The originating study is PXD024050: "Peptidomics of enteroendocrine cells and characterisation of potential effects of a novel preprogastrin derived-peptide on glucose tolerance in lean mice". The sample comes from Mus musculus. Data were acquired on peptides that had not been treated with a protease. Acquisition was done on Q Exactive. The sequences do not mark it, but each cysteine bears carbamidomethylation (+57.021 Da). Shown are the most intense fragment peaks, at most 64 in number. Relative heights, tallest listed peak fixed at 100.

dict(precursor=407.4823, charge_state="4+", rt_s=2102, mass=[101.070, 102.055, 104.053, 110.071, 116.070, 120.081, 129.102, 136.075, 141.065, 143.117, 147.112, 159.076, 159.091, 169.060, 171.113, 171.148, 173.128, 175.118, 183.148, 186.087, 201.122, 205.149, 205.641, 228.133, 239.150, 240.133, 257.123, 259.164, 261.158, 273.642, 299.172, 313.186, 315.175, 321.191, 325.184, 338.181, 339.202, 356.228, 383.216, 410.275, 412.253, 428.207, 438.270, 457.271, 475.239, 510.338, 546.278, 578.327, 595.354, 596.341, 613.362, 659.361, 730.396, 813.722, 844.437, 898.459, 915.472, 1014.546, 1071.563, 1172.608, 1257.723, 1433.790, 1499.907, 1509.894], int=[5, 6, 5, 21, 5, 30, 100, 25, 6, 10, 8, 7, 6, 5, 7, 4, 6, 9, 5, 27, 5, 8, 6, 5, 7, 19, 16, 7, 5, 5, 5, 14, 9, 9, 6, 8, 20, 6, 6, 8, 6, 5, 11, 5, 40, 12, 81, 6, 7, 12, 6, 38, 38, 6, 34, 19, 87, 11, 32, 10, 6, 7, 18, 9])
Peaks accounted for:
a1	101.07
H immonium	110.07
b2-H2O²⁺	120.08
Y immonium	136.08
internal TG-H2O	141.07
internal VA-CO	143.12
internal TG	159.08
internal VA	171.11
internal VT-CO	173.13
internal AN	186.09
internal VT	201.12
internal GVA	228.13
b2-H2O	239.15
b2-NH3	240.13
internal ANA	257.12
y4²⁺	273.64
internal NAL	299.17
y2	338.18
b3-NH3	339.20
b3	356.23
b4-NH3	438.27
y3	475.24
y4	546.28
b6-H2O	595.35
b6-NH3	596.34
b6	613.36
y5	659.36
y6	730.40
y7	844.44
y8-NH3	898.46
y8	915.47
y9	1014.55
y10	1071.56
y11	1172.61
Peptide call: QKVVTGVANALAHRY (confident)
Mods: none
Molecular formula: C72H119N23O20
Calculated mass: 1625.9002 Da
Intensity explained: 68%
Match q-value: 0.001
From protein: Hemoglobin fetal subunit beta (P02081)
Protein's organism: Bos taurus
Stretches of unproven order: Q1-V3, R14-Y15